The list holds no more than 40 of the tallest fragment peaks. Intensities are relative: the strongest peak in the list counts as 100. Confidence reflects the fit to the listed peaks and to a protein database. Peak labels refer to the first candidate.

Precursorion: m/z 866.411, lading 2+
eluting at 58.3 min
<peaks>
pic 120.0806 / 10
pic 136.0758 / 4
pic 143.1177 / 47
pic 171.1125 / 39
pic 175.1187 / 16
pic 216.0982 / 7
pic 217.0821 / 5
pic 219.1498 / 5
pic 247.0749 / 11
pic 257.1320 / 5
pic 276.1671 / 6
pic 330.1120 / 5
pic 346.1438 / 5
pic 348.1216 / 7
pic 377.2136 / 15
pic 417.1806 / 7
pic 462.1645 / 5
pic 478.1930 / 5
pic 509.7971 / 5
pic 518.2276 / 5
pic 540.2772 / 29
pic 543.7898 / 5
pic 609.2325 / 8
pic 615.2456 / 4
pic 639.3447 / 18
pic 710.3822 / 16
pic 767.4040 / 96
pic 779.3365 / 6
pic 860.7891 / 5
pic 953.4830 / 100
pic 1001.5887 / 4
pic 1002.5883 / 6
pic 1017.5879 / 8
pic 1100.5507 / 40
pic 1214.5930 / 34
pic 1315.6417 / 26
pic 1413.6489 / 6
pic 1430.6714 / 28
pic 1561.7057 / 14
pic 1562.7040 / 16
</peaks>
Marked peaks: y1 at 175.1187 | y2 at 276.1671 | y3 at 377.2136 | y4 at 540.2772 | y5 at 639.3447 | y6 at 710.3822 | y7 at 767.4040 | y8 at 953.4830 | y9 at 1100.5507 | y10 at 1214.5930 | y11 at 1315.6417 | y12 at 1430.6714 | y13 at 1561.7057 | b2 at 171.1125 | b4 at 417.1806 | b5 at 518.2276 | b7 at 779.3365 | y12-NH3 at 1413.6489 | b6-NH3 at 615.2456 | a2 at 143.1177 | int. TN at 216.0982 | int. DT at 217.0821 | int. MD at 247.0749 | int. MDT-H2O at 330.1120 | int. VMD at 346.1438 | int. MDT at 348.1216 | int. MDTN at 462.1645 | int. DTNF at 478.1930 | immonium F at 120.0806 | immonium Y at 136.0758 | y13 M+1 at 1562.7040
Matches: {"AVMDTNFWGAVYTTR": "99%"}
PTMs: none; Formula: C78H114N20O23S; Intensity explained: 93%; Bond coverage: 13 of 14; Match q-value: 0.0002; Residues the ladder does not order: A1-V2

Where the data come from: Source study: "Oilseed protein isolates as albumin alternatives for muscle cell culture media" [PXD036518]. Recorded for this sample: organism: Brassica napus; material: rapeseed protein isolate; extract: alkaline extraction, acid precipitation, soluble at pH 7.2, ultrafiltration 3 kDa. Enzyme used for proteolysis: trypsin. Instrument and fragmentation method: Orbitrap Exploris 480, HCD.